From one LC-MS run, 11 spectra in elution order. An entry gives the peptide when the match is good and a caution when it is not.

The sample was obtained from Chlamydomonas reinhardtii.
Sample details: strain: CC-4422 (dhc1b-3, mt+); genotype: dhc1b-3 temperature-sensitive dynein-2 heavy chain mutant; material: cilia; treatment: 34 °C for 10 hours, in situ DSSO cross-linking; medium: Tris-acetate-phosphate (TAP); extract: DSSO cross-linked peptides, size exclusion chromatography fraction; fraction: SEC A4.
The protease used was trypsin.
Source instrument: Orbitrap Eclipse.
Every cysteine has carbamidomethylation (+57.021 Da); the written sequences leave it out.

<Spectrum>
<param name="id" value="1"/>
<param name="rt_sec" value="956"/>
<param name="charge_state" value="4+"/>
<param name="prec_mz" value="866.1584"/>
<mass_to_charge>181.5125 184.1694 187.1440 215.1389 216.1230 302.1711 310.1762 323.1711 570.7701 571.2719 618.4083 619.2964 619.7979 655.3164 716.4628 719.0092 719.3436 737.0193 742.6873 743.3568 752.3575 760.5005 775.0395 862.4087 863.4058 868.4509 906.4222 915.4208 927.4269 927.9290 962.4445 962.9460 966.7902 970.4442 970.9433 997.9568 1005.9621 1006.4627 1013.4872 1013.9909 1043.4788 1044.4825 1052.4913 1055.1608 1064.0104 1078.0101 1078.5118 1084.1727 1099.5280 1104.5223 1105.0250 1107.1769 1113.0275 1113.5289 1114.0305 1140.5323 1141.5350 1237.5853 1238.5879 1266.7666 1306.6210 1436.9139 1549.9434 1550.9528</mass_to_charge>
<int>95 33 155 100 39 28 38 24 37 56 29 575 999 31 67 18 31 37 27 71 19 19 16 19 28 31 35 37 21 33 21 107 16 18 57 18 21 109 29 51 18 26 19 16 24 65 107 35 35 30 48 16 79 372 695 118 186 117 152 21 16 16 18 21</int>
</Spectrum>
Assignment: TLSPTGYEAGKHAPGGIANSDEAPPGAYNAQEYK
Confidence: strong, 90%
PTMs: none
Calculated monoisotopic mass: 3460.6171 Da
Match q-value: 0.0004
Annotation:
ion	m/z
a2+	187.14
b2+	215.14
b3+	302.17
y2+	310.18
APPG internal	323.17
y10++	570.77
y11++	619.30
y6+	752.36
y7+	915.42
y19++	997.96
y9+	1043.48
b23-NH3++	1104.52
b23-NH3++ isotope	1105.03
b23++	1113.03
y10+	1140.53
y11+	1237.59
b26++	1238.59

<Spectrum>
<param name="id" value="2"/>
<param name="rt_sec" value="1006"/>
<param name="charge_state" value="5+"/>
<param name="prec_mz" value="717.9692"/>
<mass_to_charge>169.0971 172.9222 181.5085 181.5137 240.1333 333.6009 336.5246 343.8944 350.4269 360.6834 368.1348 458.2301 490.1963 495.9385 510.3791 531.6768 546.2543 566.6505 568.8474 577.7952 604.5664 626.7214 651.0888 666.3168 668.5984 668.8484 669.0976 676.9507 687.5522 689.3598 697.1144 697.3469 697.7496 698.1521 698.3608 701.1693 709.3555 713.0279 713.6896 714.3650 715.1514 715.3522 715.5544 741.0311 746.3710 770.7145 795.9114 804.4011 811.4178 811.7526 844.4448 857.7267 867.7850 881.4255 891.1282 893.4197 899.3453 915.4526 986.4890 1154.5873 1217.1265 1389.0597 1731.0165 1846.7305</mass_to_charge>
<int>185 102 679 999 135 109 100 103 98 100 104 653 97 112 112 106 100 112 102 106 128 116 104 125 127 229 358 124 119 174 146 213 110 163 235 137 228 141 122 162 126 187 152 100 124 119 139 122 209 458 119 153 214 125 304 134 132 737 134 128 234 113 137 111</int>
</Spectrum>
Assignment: SDGGSQGVVGARGSLVVYAGHHVLQPAAPEGNAAAASK
Confidence: weak, 60%
Not ruled out: something else (weak, 40%)
Annotation:
ion	m/z
PAA internal	240.13
y10++	458.23
y13++	577.80
y8+	689.36
y15++	698.36
b16++	714.37
b25+++	811.42
b25+++ isotope	811.75
b28+++	891.13
y10+	915.45
y11+	986.49
y13+	1154.59

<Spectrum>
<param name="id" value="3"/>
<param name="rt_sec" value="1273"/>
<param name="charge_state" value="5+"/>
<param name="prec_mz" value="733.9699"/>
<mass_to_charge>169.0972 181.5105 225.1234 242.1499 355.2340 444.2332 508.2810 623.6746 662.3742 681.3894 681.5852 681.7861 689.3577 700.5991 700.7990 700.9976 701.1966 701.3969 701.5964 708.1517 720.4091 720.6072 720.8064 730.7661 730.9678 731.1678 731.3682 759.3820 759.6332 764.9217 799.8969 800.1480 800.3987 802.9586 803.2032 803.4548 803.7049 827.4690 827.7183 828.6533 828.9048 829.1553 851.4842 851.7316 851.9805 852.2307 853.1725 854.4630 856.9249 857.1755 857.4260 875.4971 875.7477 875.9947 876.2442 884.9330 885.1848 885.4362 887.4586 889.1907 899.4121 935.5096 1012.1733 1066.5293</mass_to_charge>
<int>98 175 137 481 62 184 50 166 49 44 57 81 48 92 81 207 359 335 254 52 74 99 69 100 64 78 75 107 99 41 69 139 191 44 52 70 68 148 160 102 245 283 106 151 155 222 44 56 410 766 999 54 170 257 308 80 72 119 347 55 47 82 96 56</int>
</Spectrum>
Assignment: LQLDYGDADEKYASLDPDKDTLALKPTSAAAGAGGK
Confidence: weak, 60%
Not ruled out: something else (weak, 40%)
Annotation:
ion	m/z
b2-NH3+	225.12
b2+	242.15
b3+	355.23
y11++	444.23
y12++	508.28
y20+++	623.67
y9+	689.36
y17++	764.92
y11+	887.46
b16++	899.41

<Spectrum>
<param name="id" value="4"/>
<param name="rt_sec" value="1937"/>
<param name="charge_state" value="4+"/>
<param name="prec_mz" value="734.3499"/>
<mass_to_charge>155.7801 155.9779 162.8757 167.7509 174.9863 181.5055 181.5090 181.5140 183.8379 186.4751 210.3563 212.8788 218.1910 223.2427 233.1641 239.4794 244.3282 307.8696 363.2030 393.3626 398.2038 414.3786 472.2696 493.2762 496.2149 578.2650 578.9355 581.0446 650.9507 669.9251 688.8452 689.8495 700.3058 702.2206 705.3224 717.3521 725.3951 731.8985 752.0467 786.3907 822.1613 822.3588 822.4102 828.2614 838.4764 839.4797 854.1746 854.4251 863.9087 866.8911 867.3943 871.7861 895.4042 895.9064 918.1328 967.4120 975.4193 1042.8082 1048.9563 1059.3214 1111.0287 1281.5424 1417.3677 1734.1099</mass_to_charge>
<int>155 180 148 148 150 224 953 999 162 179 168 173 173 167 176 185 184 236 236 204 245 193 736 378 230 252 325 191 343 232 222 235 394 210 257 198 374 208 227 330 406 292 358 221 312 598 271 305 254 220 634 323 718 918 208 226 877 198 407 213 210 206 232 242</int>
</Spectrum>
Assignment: AGAAGNALVLFCGPDTTVHM(ox)LGDETSGTR
Confidence: weak, 60%
Not ruled out: something else (weak, 40%)
Annotation:
ion	m/z
b7-NH3+	496.21
y16+++	578.27
b9+	725.40
y8+	822.36
b10+	838.48
y16++	866.89
y17++	895.40
y17++ isotope	895.91
y18++	975.42
y19++	1048.96

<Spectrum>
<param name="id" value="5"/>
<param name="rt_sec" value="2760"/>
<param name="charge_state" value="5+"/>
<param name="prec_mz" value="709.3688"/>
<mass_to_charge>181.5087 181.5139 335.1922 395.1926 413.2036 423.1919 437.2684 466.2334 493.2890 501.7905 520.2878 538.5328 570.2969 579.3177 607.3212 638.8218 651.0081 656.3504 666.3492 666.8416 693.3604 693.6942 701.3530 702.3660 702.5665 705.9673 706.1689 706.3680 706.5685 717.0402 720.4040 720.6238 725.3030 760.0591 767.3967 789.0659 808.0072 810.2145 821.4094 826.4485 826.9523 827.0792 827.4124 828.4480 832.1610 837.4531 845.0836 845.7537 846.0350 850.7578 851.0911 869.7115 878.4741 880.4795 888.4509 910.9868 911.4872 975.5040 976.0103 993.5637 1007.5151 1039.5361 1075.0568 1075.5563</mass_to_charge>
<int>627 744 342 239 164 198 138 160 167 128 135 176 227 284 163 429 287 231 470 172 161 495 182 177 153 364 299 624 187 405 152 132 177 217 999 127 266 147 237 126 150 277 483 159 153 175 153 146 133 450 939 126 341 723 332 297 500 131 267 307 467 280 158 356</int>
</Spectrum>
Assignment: KQHVPGLLEEVREGTFEQAQSDALLTSLMSTK
Confidence: very strong, 99%
PTMs: none
Calculated monoisotopic mass: 3541.8086 Da
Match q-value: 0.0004
Annotation:
ion	m/z
y3+	335.19
b8++	437.27
y4+	466.23
b4+	493.29
b9++	501.79
y5+	579.32
y6+	666.35
b18+++	693.36
p-NH3^5	705.97
p-NH3^5 isotope	706.17
p-NH3^5 2nd isotope	706.37
p-NH3^5 3rd isotope	706.57
b19+++	717.04
y7+	767.40
b22+++	827.08
b22+++ isotope	827.41
b15-H2O++	828.45
b15++	837.45
b23+++	850.76
b23+++ isotope	851.09
y8+	880.48
b24+++	888.45
b16++	910.99
b16++ isotope	911.49
b17++	975.50
b17++ isotope	976.01
y9+	993.56
b18++	1039.54
b19++	1075.06
b19++ isotope	1075.56

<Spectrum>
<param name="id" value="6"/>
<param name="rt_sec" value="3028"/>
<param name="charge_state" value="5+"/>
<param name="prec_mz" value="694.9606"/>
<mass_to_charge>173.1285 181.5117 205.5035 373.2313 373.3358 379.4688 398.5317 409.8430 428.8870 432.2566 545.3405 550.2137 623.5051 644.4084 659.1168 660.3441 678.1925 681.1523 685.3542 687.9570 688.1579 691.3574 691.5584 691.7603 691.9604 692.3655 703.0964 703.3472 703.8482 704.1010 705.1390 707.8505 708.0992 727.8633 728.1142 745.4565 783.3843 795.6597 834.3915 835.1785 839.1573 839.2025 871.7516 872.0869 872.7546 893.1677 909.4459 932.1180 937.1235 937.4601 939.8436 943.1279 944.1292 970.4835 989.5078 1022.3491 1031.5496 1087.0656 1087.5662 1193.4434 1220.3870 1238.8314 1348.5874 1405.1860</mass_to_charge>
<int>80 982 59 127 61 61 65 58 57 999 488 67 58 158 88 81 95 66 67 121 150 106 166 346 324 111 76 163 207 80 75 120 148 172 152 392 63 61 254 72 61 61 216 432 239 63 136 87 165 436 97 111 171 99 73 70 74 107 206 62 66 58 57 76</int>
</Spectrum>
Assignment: VGYDDSPSPEQLQADKEALRGENILTVLGSLR
Confidence: weak, 60%
Not ruled out: something else (weak, 40%)
Annotation:
ion	m/z
y7++	373.23
y4+	432.26
y5+	545.34
b5+	550.21
y6+	644.41
p-H2O^5	691.36
p-NH3^5	691.56
p-NH3^5 isotope	691.76
p-NH3^5 2nd isotope	691.96
y7+	745.46
b24+++	871.75
b24+++ isotope	872.09
b25+++	909.45
b26+++	943.13
b26-H2O++	1405.19

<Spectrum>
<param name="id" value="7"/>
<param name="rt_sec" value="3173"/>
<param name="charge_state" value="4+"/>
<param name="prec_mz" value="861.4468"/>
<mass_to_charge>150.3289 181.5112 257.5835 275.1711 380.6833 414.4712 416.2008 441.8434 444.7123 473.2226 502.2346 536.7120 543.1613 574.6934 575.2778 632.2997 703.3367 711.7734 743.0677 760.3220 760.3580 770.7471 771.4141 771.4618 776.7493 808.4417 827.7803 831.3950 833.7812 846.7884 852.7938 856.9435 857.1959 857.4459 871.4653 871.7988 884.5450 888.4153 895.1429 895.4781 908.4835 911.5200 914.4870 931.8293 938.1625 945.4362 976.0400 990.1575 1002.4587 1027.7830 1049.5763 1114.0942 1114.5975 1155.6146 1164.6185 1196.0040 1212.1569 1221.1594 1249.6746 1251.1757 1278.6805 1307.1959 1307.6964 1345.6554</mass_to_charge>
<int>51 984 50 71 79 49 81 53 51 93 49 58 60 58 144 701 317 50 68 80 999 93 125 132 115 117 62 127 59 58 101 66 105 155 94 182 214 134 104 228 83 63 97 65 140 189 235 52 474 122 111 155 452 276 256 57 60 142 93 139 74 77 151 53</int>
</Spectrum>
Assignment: LKETLSVIPEEVVERVEFETLGGGAGAGGQDGAK
Confidence: strong, 90%
PTMs: none
Calculated monoisotopic mass: 3441.7627 Da
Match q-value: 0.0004
Annotation:
ion	m/z
y3+	275.17
y9++	380.68
y10++	416.20
y11++	444.71
y12++	473.22
y6+	575.28
y7+	632.30
y8+	703.34
b19+++	743.07
y9+	760.36
b7+	771.46
b20+++	776.75
y10+	831.40
p-H2O++++	856.94
p-NH3++++	857.20
p-NH3++++ isotope	857.45
b24+++	871.47
b24+++ isotope	871.80
b8+	884.55
y11+	888.42
b25+++	895.14
b25+++ isotope	895.48
b16++	911.52
y12+	945.44
b17++	976.04
y13+	1002.46
b18++	1049.58
b19++	1114.09
b20-H2O++	1155.61
b20++	1164.62
b21-H2O++	1212.16
b21++	1221.16
b22++	1249.67

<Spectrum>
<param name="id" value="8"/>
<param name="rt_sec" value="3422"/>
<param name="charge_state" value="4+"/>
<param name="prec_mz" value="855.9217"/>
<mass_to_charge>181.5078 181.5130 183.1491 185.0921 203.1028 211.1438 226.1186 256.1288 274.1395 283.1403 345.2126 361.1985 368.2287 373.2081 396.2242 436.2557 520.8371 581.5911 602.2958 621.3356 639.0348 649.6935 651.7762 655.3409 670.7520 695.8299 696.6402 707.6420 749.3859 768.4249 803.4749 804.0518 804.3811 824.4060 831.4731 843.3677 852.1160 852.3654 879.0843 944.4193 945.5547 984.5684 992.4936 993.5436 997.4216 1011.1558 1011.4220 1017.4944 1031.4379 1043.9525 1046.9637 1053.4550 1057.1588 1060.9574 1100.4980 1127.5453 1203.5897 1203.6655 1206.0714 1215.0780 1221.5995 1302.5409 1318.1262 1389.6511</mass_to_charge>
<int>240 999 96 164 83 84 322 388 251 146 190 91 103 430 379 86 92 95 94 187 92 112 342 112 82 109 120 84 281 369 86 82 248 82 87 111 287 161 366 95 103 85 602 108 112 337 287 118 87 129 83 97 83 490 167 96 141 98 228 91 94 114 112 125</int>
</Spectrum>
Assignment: TTAVPAGGIPQPIICEFFNGEGTAPASAAAYWR
Confidence: strong, 90%
PTMs: only the fixed ones
Calculated monoisotopic mass: 3419.6609 Da
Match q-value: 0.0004
Annotation:
ion	m/z
b2-H2O+	185.09
b2+	203.10
PAG internal	226.12
b3-H2O+	256.13
b3+	274.14
PAGG internal	283.14
a4+	345.21
y2+	361.20
b4+	373.21
GIPQ internal	396.22
IPQP internal	436.26
y12-H2O++	602.30
b8+	655.34
b9+	768.42
y7+	824.41
y9+	992.49
b11+	993.54
y19-H2O++	1043.95
y20-H2O++	1100.50
y12-H2O+	1203.59
b13+	1203.67
y12+	1221.60
y24-H2O++	1318.13
y14-H2O+	1389.65

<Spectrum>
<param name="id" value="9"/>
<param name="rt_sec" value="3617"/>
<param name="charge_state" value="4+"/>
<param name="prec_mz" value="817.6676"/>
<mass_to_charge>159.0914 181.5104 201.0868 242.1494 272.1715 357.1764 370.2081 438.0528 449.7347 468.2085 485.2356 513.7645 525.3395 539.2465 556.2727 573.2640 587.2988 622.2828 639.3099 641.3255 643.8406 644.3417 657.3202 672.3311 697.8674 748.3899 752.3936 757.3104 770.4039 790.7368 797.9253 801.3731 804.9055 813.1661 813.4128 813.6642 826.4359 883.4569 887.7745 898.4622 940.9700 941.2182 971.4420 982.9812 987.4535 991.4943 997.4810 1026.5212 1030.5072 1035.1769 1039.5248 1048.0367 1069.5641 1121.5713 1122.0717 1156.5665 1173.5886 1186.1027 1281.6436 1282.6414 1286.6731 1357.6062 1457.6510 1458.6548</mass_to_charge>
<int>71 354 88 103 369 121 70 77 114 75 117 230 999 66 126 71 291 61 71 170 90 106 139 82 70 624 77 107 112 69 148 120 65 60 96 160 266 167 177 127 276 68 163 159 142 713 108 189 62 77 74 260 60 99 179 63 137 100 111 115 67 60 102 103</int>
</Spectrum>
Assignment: QDLQATLQQFITDNGVTLPDGTRDDPPLAK
Confidence: very strong, 98%
PTMs: none
Calculated monoisotopic mass: 3266.6419 Da
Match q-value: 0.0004
Annotation:
ion	m/z
LQ internal	242.15
b3+	357.18
LQQ internal	370.21
b4-NH3+	468.21
b4+	485.24
y5+	525.34
b5-NH3+	539.25
b5+	556.27
b6-H2O+	639.31
y12++	641.33
b6+	657.32
y13++	697.87
y14++	748.39
b7-H2O+	752.39
b7+	770.40
y22+++	790.74
y15++	797.93
p-H2O++++	813.17
p-NH3++++	813.41
p-NH3++++ isotope	813.66
y16++	826.44
y17++	883.46
b8+	898.46
y18++	940.97
y19-NH3++	982.98
y19++	991.49
b9+	1026.52
y20-NH3++	1039.52
y20++	1048.04
y10+	1069.56
y21++	1121.57
y21++ isotope	1122.07
b10-NH3+	1156.57
b10+	1173.59
y12+	1281.64
y12+ isotope	1282.64
b11+	1286.67

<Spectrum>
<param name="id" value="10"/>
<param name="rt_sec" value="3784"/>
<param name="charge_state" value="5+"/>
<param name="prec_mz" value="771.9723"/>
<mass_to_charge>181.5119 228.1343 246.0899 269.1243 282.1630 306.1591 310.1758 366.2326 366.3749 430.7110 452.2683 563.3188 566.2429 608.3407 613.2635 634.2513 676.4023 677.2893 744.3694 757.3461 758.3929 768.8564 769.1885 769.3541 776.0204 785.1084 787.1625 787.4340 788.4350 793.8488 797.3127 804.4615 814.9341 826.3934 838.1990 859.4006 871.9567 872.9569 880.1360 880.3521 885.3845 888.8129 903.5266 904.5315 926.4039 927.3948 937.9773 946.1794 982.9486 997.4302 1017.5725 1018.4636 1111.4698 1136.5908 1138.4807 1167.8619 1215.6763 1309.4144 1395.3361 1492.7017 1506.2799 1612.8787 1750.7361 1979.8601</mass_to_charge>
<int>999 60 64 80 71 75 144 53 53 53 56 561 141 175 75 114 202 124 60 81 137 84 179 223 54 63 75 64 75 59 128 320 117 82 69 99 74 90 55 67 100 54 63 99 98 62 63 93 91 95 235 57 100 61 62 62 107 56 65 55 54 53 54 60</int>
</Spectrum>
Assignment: MGDTTQYTVNNQMVNATLMNIADNPTNVQLPGVYK
Confidence: strong, 90%
PTMs: none
Calculated monoisotopic mass: 3854.8277 Da
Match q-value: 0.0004
Annotation:
ion	m/z
y5++	282.16
y2+	310.18
y8++	452.27
y5+	563.32
y11++	608.34
b6+	634.25
y6+	676.40
y14++	758.39
y7-NH3+	787.43
b7+	797.31
y7+	804.46
y15++	814.93
y16++	871.96
b8-H2O+	880.35
y8+	903.53
b9+	997.43
y9+	1017.57
b10+	1111.47
y11+	1215.68
b16-H2O+	1750.74

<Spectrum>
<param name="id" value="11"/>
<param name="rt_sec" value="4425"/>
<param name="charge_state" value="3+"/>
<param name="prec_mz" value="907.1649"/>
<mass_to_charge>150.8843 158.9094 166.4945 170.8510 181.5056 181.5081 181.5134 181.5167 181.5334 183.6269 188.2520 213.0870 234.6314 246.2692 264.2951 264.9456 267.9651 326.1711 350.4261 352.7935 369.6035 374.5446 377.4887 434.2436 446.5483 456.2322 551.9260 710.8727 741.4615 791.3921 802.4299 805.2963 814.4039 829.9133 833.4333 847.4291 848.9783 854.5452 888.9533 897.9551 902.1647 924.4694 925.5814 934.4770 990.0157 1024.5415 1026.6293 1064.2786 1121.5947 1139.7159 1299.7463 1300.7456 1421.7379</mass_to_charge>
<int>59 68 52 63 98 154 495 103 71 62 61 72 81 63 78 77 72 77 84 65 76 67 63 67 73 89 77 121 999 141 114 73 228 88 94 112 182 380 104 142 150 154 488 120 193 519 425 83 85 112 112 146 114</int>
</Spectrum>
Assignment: RLDLSDNPLPDLACLTALPAVVSLR
Confidence: strong, 90%
PTMs: only the fixed ones
Calculated monoisotopic mass: 2718.4738 Da
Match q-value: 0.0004
Annotation:
ion	m/z
PD internal	213.09
LPD internal	326.17
b8++	456.23
b13++	710.87
y7+	741.46
b7+	814.40
b15++	847.43
y8+	854.55
b16-H2O++	888.95
b16++	897.96
b17-H2O++	924.47
y9+	925.58
b18++	990.02
b9+	1024.54
y10+	1026.63
b10+	1121.59
y11+	1139.72
y12+	1299.75
y12+ isotope	1300.75